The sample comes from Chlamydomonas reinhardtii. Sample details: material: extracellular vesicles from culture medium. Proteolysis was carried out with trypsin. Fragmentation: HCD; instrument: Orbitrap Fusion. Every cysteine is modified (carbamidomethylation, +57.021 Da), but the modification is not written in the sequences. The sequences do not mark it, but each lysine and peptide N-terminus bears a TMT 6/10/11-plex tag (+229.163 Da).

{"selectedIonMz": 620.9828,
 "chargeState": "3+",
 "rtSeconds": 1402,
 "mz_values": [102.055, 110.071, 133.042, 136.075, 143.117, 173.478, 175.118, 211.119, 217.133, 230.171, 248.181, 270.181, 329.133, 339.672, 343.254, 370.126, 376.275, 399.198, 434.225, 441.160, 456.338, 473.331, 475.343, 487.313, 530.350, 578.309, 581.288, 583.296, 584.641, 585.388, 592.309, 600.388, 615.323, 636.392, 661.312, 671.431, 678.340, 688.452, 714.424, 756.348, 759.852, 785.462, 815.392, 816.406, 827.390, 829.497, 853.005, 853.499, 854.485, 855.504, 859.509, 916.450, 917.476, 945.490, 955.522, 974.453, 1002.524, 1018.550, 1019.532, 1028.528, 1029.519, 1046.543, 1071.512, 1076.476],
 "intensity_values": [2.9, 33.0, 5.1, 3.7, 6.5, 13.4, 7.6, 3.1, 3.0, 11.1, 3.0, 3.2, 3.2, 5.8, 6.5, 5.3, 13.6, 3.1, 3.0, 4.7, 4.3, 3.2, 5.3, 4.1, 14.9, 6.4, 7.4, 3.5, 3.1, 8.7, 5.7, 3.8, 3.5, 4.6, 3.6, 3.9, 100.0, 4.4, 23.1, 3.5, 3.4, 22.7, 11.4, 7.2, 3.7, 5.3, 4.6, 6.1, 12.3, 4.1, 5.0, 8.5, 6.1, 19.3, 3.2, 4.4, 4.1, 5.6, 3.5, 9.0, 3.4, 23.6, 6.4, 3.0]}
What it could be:
1) ILEEACTHPFCVR 99%
Mods: only the fixed ones | Chemical formula: C78[13C]4H130N21[15N]O23S2 | Share of listed intensity explained: 62% | Bond coverage: 11 of 12 | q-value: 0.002 | Source protein: cGMP-dependent protein kinase (CPKG1, Q695H0) | Species: Chlamydomonas reinhardtii | Residues whose order the peaks leave open: C11-V12
Fragment ions: Imm-E (102.055), Imm-H (110.071), Imm-C(cam) (133.042), y(1) (175.118), whole tag (230.171), y(5)++ (339.672), b(1) (343.254), y(3) (434.225), b(2) (456.338), y(4) (581.288), b(8)-H2O++ (583.296), b(3) (585.388), b(8)++ (592.309), y(5)-NH3 (661.312), y(5) (678.340), b(4) (714.424), y(12)++ (759.852), b(5) (785.462), y(6) (815.392), y(7) (916.450), b(6) (945.490), a(7) (1018.550), b(7)-H2O (1028.528), b(7) (1046.543), y(8) (1076.476)